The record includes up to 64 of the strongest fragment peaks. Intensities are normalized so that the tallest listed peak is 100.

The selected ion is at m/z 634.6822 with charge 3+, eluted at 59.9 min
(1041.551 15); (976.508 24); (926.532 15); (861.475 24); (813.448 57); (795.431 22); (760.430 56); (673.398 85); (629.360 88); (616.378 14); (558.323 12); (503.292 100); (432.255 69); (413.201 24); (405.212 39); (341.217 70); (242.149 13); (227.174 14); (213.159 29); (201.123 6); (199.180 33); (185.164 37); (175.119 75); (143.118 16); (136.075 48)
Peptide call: KGTSALAPSLDTSGLAGSIR, 99%
Elemental formula: C80H140N24O29
Theoretical neutral mass: 1901.0218 Da
Error: +1.6 ppm
Cleavages seen: 11 of 19
Stretches of unproven order: K1-L6, P8-S9, G17-I19
Annotated peaks: [(175.119, "y1"), (201.123, "int. SL"), (242.149, "int. GLA"), (413.201, "int. PSLD"), (432.255, "y4"), (503.292, "y5"), (558.323, "b6"), (616.378, "y6"), (629.360, "b7"), (673.398, "y7"), (760.430, "y8"), (795.431, "b9-18"), (813.448, "b9"), (861.475, "y9"), (926.532, "b10"), (976.508, "y10"), (1041.551, "b11")]

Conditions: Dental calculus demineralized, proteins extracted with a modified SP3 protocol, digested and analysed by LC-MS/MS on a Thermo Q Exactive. The sample: organism: Homo sapiens (ancient); material: dental calculus; extract: demineralized, SP3 protein extraction. Proteolysis was carried out with trypsin. The spectra were recorded on Q Exactive.